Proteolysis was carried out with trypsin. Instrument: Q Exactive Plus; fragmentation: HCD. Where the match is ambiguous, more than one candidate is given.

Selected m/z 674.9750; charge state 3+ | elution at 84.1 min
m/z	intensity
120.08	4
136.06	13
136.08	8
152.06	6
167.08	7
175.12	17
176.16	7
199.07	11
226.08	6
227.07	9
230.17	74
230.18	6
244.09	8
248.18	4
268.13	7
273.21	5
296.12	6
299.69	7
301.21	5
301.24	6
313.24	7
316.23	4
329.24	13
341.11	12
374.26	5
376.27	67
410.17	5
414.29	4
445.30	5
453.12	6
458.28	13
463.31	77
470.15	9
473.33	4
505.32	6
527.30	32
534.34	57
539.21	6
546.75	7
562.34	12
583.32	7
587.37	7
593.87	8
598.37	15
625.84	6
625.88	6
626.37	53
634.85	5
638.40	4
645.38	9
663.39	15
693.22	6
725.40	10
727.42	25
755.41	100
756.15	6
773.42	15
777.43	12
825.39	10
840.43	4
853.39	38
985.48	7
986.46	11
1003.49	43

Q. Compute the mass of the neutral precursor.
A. First m/z − 1.00728, then × 3: 2021.903 Da.

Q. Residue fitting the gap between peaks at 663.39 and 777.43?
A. The step is 114.04; asparagine (N) has residue mass 114.04 and matches it.

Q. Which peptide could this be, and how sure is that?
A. (+229.16)-VES(+79.97)VEPS(+79.97)ENEASK(+229.16)
Certainty: firm
Other candidates: -

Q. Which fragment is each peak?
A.
* 226.08 = internal-EN-18
* 230.17 = tag ion
* 244.09 = internal-EN
* 301.24 = a1
* 329.24 = b1
* 376.27 = y1
* 445.30 = y2-18
* 458.28 = b2
* 463.31 = y2
* 527.30 = b3-98
* 534.34 = y3
* 626.37 = b4-98
* 645.38 = y4-18
* 663.39 = y4
* 755.41 = b5-98
* 777.43 = y5
* 825.39 = a5
* 853.39 = b5

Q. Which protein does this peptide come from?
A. Pinin (PNN, Q9H307), residues 411 to 423.

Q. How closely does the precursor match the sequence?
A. Calc. m/z 674.9740, error +1.5 ppm.